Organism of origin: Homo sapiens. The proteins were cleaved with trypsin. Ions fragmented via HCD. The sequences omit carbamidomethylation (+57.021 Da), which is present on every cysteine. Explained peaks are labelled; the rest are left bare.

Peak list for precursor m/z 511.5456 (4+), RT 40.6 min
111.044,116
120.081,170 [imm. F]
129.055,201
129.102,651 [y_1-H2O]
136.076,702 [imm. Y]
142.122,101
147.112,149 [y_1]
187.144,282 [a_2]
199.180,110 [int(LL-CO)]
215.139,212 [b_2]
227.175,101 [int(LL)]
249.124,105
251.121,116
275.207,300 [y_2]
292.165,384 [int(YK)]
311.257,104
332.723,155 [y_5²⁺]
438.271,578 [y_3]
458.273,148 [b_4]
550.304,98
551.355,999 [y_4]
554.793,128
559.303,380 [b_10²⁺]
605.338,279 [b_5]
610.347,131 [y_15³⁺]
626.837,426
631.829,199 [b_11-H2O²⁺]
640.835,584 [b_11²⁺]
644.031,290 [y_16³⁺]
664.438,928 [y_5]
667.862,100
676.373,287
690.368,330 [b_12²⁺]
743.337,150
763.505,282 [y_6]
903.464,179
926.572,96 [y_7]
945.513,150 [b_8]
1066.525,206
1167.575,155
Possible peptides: {"ITSRFPKDTAYVLLYKK": "99%"}
Theoretical neutral mass: 2042.1564 Da; Matched intensity: 78%; Backbone bonds with an ion: 12 of 16; Taxon: Homo sapiens; Stretches of unproven order: S3-R4, P6-D8, T9-A10